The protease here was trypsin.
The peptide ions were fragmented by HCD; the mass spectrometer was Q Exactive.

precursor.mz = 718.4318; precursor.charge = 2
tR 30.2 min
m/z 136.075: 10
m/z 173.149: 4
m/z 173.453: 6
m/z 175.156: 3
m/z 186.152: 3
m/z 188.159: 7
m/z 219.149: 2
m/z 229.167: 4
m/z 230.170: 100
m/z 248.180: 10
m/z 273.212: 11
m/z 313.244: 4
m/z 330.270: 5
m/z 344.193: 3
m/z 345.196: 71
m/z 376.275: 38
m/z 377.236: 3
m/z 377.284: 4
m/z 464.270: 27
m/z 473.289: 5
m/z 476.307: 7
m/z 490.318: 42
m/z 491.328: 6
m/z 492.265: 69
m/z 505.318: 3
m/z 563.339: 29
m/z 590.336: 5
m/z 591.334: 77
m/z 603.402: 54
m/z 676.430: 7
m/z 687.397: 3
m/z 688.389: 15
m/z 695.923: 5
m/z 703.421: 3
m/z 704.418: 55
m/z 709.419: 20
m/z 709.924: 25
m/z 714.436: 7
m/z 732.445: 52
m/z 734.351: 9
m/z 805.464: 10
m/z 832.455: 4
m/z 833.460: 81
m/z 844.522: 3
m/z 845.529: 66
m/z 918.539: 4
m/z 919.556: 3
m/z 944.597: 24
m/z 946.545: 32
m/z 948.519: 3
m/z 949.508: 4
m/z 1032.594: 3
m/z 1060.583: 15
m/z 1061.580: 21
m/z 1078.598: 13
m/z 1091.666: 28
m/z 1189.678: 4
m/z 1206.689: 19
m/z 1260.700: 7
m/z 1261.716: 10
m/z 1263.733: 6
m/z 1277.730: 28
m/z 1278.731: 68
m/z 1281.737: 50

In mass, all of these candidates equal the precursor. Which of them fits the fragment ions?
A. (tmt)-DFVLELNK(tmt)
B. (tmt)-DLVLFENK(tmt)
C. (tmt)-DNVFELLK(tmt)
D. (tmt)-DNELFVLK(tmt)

Select A ((tmt)-DFVLELNK(tmt)).

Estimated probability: 99%
Fragment matches:
- 230.170: cleaved tag
- 345.196: b1
- 376.275: y1
- 464.270: a2
- 473.289: y2-NH3
- 490.318: y2
- 492.265: b2
- 563.339: a3
- 591.334: b3
- 603.402: y3
- 704.418: b4
- 709.419: parent-H2O++
- 709.924: parent-NH3++
- 714.436: y4-H2O
- 732.445: y4
- 805.464: a5
- 833.460: b5
- 845.529: y5
- 944.597: y6
- 946.545: b6
- 1032.594: a7
- 1060.583: b7
- 1091.666: y7